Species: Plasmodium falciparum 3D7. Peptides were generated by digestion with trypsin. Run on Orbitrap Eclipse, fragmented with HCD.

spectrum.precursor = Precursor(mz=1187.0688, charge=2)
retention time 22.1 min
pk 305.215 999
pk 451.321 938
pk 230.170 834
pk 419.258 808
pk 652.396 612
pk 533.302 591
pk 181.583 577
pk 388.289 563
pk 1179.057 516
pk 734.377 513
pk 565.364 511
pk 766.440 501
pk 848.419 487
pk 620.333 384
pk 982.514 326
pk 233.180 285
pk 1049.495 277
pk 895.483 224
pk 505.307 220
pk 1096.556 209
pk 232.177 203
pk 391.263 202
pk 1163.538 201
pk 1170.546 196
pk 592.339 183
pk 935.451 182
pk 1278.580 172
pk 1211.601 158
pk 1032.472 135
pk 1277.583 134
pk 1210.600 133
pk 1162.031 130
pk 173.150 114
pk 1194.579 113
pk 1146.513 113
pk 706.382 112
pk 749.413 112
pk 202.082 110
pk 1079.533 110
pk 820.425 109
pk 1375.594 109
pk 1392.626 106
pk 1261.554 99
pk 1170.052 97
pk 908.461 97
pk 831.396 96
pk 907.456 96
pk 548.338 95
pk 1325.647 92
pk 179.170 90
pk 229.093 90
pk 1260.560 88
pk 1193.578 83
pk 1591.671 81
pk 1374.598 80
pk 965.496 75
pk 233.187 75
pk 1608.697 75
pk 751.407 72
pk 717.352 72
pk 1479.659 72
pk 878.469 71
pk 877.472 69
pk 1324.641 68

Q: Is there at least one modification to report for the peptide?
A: Yes, the peptide has a TMTpro tag on the N-terminus and a TMTpro tag on K16.

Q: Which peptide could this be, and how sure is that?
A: (+304.21)-NNSNNSNNNNSENSNK(+304.21)
P(correct): 99%

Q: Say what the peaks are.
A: 202.082 = internal NS; 229.093 = internal NN; 305.215 = tag ion; 391.263 = a(1); 419.258 = b(1); 451.321 = y(1); 505.307 = a(2); 533.302 = b(2); 548.338 = y(2)-NH3; 565.364 = y(2); 592.339 = a(3); 620.333 = b(3); 652.396 = y(3); 706.382 = a(4); 717.352 = b(4)-NH3; 734.377 = b(4); 749.413 = y(4)-NH3; 766.440 = y(4); 820.425 = a(5); 831.396 = b(5)-NH3; 848.419 = b(5); 877.472 = y(5)-H2O; 878.469 = y(5)-H2O 13C; 895.483 = y(5); 907.456 = a(6); 908.461 = a(6) 13C; 935.451 = b(6); 965.496 = y(6)-NH3; 982.514 = y(6); 1032.472 = b(7)-NH3; 1049.495 = b(7); 1079.533 = y(7)-NH3; 1096.556 = y(7); 1146.513 = b(8)-NH3; 1163.538 = b(8); 1193.578 = y(8)-NH3; 1194.579 = y(8)-NH3 13C; 1210.600 = y(8); 1211.601 = y(8) 13C; 1260.560 = b(9)-NH3; 1261.554 = b(9)-NH3 13C; 1277.583 = b(9); 1278.580 = b(9) 13C; 1324.641 = y(9); 1325.647 = y(9) 13C; 1374.598 = b(10)-NH3; 1375.594 = b(10)-NH3 13C

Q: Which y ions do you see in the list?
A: y1, y2, y3, y4, y5, y6, y7, y8 and y9.

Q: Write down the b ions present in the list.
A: b1, b2, b3, b4, b5, b6, b7, b8 and b9.